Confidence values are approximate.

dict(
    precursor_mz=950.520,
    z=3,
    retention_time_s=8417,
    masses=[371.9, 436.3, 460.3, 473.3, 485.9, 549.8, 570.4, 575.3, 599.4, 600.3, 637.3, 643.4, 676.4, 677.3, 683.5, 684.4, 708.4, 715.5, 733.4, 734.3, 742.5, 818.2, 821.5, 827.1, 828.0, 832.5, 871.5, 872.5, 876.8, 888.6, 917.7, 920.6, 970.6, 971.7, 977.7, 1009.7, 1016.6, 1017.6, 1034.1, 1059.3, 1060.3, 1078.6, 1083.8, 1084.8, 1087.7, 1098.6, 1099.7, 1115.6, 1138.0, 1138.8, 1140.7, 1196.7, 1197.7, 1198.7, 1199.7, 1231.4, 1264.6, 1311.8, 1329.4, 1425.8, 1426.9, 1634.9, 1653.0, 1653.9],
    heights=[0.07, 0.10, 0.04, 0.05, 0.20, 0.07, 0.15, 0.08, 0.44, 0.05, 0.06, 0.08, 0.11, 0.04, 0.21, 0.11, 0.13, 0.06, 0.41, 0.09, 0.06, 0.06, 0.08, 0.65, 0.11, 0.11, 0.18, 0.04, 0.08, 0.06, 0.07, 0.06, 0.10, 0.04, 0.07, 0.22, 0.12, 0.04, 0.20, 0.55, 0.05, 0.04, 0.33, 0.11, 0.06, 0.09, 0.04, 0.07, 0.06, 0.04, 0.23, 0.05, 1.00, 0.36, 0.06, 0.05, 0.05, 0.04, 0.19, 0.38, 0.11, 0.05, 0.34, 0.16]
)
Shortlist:
1. (tmt)-SPTGAVEVQVPEDPVVALVGTDATLR 0.99
Theoretical neutral mass: 2848.5385 Da
Cleavages seen: 16 of 25
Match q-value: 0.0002
Organism: Homo sapiens
Residues the ladder does not order: S1-A5, P11-D13, P14-V15, T24-R26
Annotation: b7++ 436.3, y4 460.3, y9++ 473.3, b8++ 485.9, y5 575.3, b10++ 599.4, b5 643.4, y6 676.4, y6 isotope 677.3, y7-H2O 715.5, y7 733.4, y7 isotope 734.3, b6 742.5, y16++ 827.1, y8 832.5, b7 871.5, b7 isotope 872.5, y17++ 876.8, b16++ 917.7, b8 970.6, b8 isotope 971.7, b18++ 1009.7, y10 1016.6, y10 isotope 1017.6, b19++ 1059.3, b20-H2O++ 1078.6, b20++ 1087.7, b9 1098.6, b9 isotope 1099.7, y11 1115.6, y12-H2O 1196.7, b10 1197.7, b10 isotope 1198.7, b23++ 1231.4, y13 1311.8, b25-H2O++ 1329.4, y16-H2O 1634.9, y16 1653.0, y16 isotope 1653.9

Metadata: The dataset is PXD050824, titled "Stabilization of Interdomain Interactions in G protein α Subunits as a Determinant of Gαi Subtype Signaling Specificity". The biological source of the sample is Homo sapiens. Proteins were digested with trypsin. MS/MS on Orbitrap Fusion, fragmentation by CID. Fragment masses are of low resolution, good to about 0.5 m/z.